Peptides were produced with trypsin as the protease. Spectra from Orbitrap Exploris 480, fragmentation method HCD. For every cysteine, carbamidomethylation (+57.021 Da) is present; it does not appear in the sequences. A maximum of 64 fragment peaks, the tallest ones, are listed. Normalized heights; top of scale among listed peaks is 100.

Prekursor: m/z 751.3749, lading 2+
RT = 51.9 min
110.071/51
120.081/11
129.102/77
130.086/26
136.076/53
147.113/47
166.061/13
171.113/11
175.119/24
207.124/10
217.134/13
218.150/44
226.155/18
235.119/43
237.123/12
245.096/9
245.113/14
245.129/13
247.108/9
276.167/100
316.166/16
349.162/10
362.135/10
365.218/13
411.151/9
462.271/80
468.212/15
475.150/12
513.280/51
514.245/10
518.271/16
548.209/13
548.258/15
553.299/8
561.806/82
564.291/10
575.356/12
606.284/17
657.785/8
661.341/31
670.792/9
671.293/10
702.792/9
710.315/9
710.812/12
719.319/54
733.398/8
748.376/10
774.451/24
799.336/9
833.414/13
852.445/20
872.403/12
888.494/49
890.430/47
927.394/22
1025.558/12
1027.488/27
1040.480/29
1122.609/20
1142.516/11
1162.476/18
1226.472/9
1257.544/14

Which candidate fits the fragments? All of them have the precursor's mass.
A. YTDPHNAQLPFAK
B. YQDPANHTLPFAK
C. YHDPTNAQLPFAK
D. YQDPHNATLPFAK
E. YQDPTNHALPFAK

A, that is, YTDPHNAQLPFAK. b and y ions with a match: 14 for A, 7 for B, 10 for C, 7 for D and 7 for E.

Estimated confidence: firm
Fragment annotation:
110.071	immonium H
120.081	immonium F
129.102	y1-18
130.086	y1-17
136.076	immonium Y
147.113	y1
207.124	int PH-28
217.134	int PF-28
218.150	y2
235.119	int PH
237.123	a2
245.129	int PF
247.108	b2-18
316.166	int PFA
349.162	int PHN
362.135	b3-18
365.218	y3
462.271	y4
513.280	y9^2
548.258	int PHNAQ
553.299	y10-17^2
561.806	y10^2
575.356	y5
661.341	int PHNAQL
774.451	y7
799.336	b7
888.494	y8
927.394	b8
1025.558	y9
1040.480	b9
1122.609	y10